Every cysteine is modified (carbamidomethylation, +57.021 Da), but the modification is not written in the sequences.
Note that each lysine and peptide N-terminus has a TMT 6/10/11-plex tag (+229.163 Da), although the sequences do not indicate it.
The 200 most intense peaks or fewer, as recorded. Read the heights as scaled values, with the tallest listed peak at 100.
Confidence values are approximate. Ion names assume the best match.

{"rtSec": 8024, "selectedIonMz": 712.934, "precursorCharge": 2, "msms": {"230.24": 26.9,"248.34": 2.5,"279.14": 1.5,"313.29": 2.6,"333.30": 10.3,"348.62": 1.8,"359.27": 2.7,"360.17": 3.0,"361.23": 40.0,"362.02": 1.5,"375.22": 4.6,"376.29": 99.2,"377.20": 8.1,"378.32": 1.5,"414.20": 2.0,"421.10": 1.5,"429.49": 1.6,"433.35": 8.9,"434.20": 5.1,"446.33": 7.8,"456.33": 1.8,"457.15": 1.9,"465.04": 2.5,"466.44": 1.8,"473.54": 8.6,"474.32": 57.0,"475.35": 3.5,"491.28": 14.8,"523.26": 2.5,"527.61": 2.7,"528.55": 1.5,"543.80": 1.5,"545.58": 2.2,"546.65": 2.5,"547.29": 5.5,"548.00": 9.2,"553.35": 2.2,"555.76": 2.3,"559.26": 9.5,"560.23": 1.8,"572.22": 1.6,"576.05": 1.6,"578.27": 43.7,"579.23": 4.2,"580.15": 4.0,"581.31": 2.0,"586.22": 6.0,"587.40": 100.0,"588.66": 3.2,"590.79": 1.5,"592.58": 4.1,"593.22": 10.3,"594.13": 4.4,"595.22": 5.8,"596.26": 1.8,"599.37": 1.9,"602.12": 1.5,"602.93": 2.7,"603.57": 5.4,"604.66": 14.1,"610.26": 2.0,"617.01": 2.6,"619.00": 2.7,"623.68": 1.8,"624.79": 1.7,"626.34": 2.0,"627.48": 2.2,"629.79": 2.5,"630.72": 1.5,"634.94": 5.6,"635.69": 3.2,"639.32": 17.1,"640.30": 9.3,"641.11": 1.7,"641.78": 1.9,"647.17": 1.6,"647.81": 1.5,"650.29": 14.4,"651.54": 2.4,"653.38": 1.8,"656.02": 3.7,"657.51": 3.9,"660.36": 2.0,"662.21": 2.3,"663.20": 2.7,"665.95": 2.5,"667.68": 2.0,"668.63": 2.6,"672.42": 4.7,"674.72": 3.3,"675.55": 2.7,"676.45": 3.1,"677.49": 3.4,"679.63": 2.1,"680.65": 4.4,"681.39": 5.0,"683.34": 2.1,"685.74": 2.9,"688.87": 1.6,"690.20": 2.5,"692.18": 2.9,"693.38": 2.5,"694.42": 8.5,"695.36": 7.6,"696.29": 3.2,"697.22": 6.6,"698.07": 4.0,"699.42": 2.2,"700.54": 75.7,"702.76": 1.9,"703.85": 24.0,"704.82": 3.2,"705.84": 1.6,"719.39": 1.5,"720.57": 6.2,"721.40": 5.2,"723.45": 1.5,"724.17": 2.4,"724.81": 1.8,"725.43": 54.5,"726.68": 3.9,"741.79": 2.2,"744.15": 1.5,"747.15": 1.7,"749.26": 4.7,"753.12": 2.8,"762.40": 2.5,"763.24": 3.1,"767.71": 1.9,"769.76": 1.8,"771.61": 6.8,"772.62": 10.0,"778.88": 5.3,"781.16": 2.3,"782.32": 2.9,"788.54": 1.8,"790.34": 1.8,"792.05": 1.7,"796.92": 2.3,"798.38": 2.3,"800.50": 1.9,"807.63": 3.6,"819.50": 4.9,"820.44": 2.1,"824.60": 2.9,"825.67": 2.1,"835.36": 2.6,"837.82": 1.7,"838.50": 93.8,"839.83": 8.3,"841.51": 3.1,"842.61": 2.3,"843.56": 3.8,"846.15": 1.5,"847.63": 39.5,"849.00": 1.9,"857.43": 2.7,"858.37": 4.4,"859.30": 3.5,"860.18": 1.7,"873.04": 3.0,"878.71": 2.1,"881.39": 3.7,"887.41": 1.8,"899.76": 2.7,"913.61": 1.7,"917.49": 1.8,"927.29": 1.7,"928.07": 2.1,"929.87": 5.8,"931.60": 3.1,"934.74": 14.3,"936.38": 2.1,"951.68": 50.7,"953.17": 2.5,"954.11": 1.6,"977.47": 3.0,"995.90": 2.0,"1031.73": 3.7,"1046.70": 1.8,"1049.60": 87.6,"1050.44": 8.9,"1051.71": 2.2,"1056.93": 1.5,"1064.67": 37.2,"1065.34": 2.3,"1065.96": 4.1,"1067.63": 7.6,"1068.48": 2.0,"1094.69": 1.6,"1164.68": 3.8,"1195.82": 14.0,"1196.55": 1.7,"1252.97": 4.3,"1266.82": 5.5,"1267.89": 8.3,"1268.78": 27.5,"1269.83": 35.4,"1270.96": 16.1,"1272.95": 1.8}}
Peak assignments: 587.40 (b3), 376.29 (y1), 838.50 (y5), 1049.60 (b7), 700.54 (b4), 474.32 (b2), 725.43 (y4), 951.68 (y6), 578.27 (y3), 361.23 (b1), 847.63 (b5), 1064.67 (y7), 703.85 (prec-H2O^2), 491.28 (y2), 333.30 (a1), 559.26 (a3), 1050.44 (b7+i), 377.20 (y1+i), 446.33 (a2), 579.23 (y3+i), 475.35 (b2+i), 359.27 (y1-NH3)
Rank 1: MLILFSDK, 99%
Modifications: only the fixed ones | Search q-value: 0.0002 | From protein: COMMD2 protein (PAPYR_6144, A0ABQ8UFY5) | Species: Paratrimastix pyriformis | Observed mass: 1423.853 Da

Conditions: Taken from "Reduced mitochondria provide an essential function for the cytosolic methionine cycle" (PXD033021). organism=Paratrimastix pyriformis. Sample details: material: cells; tmt channels: differential centrifugation subcellular fractions (LOPIT). The protease used was trypsin. The instrument was Orbitrap Fusion, and the fragmentation method was CID. Expect fragment mass errors of up to 0.5 m/z.